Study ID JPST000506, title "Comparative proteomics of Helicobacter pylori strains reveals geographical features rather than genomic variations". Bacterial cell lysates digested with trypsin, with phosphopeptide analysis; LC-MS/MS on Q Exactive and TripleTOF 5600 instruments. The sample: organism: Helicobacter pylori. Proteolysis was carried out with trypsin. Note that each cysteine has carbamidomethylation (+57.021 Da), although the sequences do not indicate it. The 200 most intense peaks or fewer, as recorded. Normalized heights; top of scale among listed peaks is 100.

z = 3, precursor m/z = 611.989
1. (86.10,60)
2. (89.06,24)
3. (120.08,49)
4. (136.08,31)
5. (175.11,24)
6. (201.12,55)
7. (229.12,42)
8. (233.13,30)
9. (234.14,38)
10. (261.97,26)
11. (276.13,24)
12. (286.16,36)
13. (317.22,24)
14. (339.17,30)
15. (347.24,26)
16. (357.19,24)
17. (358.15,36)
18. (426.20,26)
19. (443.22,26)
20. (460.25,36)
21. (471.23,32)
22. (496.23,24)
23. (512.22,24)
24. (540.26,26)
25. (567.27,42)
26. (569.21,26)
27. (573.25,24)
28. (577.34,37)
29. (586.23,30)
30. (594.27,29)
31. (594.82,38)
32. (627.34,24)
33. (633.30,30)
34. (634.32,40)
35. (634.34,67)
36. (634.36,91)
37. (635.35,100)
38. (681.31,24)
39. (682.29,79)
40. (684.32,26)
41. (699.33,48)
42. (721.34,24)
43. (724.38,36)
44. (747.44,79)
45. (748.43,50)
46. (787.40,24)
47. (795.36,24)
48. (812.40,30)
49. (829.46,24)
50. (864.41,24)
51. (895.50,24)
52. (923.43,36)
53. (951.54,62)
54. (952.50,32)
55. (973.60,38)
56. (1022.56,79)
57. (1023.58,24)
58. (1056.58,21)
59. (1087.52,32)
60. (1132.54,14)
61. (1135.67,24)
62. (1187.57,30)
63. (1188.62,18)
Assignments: 120.08 imm F, 136.08 imm Y, 201.12 a2, 229.12 b2, 317.22 y3, 577.34 y5, 634.36 y6, 681.31 b7-H2O, 682.29 b7-NH3, 699.33 b7, 747.44 y7, 812.40 b8, 923.43 b10-NH3, 951.54 y9, 1022.56 y10, 1087.52 b11, 1135.67 y11
Rank 1: DLDNAGLIAGFIGPYGLK
Probability: 0.90
Chemical formula: C85H132N20O25
Calculated mass: 1832.9672 Da
Bonds covered: 8 of 17
Protein: Proline--tRNA ligase (proS, A0AB37UZR5)
Organism: Helicobacter pylori
Order not shown by the fragments: D1-L2, D3-L7, G10-F11, P14-Y15, G16-K18